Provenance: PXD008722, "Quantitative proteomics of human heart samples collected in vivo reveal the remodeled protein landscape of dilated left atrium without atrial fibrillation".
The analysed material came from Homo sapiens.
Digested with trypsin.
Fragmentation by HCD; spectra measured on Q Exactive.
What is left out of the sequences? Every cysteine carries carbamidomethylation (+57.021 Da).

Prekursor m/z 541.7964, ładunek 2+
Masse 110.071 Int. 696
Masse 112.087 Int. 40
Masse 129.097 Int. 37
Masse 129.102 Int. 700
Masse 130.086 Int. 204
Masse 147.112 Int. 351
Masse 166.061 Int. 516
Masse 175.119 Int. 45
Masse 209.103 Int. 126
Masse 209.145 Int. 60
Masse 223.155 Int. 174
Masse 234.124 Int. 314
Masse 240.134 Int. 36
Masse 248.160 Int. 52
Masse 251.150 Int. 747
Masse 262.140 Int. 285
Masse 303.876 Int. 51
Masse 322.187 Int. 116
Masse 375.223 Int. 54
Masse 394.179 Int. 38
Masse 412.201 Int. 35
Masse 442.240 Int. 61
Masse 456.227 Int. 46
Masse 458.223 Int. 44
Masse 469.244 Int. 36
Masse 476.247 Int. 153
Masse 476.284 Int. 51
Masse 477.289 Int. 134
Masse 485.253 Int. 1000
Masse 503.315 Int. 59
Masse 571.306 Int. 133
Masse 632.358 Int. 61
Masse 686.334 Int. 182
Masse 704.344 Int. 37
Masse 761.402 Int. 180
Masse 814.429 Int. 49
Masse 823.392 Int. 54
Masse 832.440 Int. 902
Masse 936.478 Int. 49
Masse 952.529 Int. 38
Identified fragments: y_1 (147.112) | y_2 (262.140) | y_3 (375.223) | y_4 (503.315) | y_5 (632.358) | y_6 (761.402) | y_7 (832.440) | y_8++ (485.253) | b_2 (251.150) | b_3 (322.187) | b_8 (936.478) | y_1-H2O (129.102) | y_1-NH3 (130.086) | y_7-H2O (814.429) | y_8-H2O++ (476.247) | a_2 (223.155) | HA internal (209.103) | AEEK internal (458.223) | immonium H (110.071)
Possible identities:
* IHAEEKLDK (prob. 99%)
Molecular formula: C47H79N13O16 | Calculated monoisotopic mass: 1081.5768 Da | Error: +1.4 ppm | Bond coverage: 8 of 8 | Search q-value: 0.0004 | From protein: Transforming acidic coiled-coil-containing protein 1 (TACC1, O75410) | Organism: Homo sapiens | Precursor neutral mass: 1081.578 Da